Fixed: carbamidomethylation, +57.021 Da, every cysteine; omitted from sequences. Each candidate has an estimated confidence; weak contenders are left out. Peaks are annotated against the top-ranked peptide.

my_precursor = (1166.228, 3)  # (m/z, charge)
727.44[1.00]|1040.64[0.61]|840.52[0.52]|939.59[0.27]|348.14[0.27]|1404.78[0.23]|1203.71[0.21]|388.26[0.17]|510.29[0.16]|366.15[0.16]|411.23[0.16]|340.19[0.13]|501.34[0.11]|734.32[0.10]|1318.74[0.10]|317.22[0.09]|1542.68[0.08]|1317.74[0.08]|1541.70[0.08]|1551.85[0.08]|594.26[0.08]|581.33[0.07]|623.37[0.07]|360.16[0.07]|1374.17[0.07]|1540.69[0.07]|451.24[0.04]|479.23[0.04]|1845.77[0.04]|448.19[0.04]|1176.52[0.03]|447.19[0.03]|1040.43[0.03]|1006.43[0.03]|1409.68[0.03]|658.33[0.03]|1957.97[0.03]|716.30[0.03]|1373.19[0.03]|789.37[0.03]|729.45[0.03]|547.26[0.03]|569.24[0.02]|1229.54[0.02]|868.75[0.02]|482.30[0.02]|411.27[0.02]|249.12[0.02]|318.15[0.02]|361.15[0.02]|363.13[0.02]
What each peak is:
m/z 317.22: y3
m/z 388.26: y4
m/z 501.34: y5
m/z 727.44: y7
m/z 840.52: y8
m/z 939.59: y9
m/z 1040.64: y10
m/z 1203.71: y11
m/z 1317.74: y12
m/z 1404.78: y13
m/z 1551.85: y14
m/z 1373.19: y24 2+
m/z 366.15: b3
m/z 479.23: b4
m/z 594.26: b5
m/z 1409.68: b12
m/z 1540.69: b13
m/z 348.14: b3-H2O
m/z 734.32: b7-H2O
m/z 451.24: a4
m/z 249.12: int TF
m/z 340.19: int LPE
m/z 360.16: int MLD
m/z 411.23: int PEIA
m/z 447.19: int SMLD
m/z 510.29: int PEIAV
m/z 581.33: int PEIAVA
m/z 789.37: int PIFHYM
m/z 1318.74: y12 13C
m/z 1541.70: b13 13C
Possible identities:
- FSMLDGTPIFHYMGCSTFSNYTVLPEIAVAK | 0.99
PTMs: only the fixed ones
Monoisotopic mass: 3495.6553 Da
Explained intensity: 88%
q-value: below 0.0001
Species: Paracoccus denitrificans

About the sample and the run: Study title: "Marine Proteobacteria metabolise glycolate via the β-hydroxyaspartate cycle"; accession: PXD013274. Taxonomy: Paracoccus denitrificans PD1222. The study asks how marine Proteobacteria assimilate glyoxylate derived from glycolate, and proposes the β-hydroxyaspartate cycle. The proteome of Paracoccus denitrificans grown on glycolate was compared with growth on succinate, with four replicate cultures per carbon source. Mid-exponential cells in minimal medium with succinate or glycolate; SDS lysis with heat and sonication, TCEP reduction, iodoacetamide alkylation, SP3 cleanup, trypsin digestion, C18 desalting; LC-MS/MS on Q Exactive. Experimental condition: strain: PD1222; material: cells; time: mid-exponential phase; extract: SDS lysate, tryptic peptides (SP3). Protein cleavage by trypsin. MS/MS acquired on Q Exactive.